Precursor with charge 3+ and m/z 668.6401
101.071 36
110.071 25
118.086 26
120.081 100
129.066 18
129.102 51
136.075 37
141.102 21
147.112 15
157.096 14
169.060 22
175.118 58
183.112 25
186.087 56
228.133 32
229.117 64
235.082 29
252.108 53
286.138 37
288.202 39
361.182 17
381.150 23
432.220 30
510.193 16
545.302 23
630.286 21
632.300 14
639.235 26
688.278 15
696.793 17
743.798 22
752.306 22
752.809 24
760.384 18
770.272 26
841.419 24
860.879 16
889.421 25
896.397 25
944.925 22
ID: NHEEEMKEFSNQVVGQV
Confidence in the match: very strong, 99%
Modified residues: none
Chemical formula: C84H130N24O31S
Intensity explained: 59%
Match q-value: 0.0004
From protein: Keratin, type I cytoskeletal 13 (KRT13, P13646)
Location: 242-258
Precursor neutral mass: 2002.898 Da
Cleavage: one end was not made by the enzyme
Assigned peaks: 101.071 Imm-Q | 110.071 Imm-H | 118.086 y1 | 120.081 Imm-F | 129.102 int. VG-CO | 157.096 int. VG | 186.087 int. GQ | 228.133 y2-H2O | 229.117 y2-NH3 | 235.082 b2-NH3 | 252.108 b2 | 286.138 y3-NH3 | 381.150 b3 | 510.193 b4 | 639.235 b5 | 688.278 b11++ | 743.798 b12-NH3++ | 752.306 b12++ | 752.809 b12++ isotope | 770.272 b6

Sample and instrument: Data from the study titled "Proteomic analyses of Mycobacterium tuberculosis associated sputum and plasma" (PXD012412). Organisms in this study: Mycobacterium tuberculosis and Homo sapiens. Digest: trypsin. Instrument: Q Exactive; fragmentation: HCD.